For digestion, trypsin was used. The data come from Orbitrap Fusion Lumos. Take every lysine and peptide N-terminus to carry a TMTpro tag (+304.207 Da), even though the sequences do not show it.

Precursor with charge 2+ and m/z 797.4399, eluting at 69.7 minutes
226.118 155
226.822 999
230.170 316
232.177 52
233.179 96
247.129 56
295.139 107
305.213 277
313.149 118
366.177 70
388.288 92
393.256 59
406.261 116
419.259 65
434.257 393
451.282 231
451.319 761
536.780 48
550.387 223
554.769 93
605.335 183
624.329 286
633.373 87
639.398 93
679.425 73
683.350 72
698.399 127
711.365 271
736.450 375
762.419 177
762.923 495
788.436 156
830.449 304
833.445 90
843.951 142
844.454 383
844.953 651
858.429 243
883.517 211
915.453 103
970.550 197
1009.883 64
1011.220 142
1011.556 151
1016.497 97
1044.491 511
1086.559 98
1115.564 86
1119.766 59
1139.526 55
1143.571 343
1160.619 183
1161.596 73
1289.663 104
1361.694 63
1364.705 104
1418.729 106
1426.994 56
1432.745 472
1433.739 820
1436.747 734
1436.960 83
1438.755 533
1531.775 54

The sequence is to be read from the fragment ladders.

Precursor at m/z 797.4399 and 2+, hence neutral mass 1592.865 Da.

y ladder (C-terminus first), start = water + proton (19.018):
y1 451.319: +432.301 = K(+304.21)
y2 550.387: +99.068 = V
y3 679.425: +129.038 = E
y4 736.450: +57.025 = G
y5 883.517: +147.067 = F
y6 970.550: +87.033 = S
y7 1160.619: +190.069 = W(+3.99)
The gap from the last y ion to the whole peptide (MH+) is 433.25, which corresponds to E with the terminal +304.21

b ladder from the N-terminus, baseline proton = 1.007:
b1 434.257: +433.250 = E with the terminal +304.21
b2 624.329: +190.072 = W(+3.99)
b3 711.365: +87.036 = S
b4 858.429: +147.064 = F
b5 915.453: +57.024 = G
b6 1044.491: +129.038 = E
b7 1143.571: +99.080 = V
From the last b ion up to MH+ less water: 432.29 = K(+304.21)

The assignment is EW(+3.99)SFGEVK, and calculation gives its mass as 1592.870 Da.

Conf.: probable
Matched peaks:
y1	451.319
b6	1044.491
b1	434.257
y4	736.450
b7	1143.571
b2	624.329
whole tag	305.213
b3	711.365
b4	858.429
y2	550.387
y5	883.517
y6	970.550
y7	1160.619
precursor-H2O^2	788.436
a1	406.261
b5	915.453
a6	1016.497
a7	1115.564
y3	679.425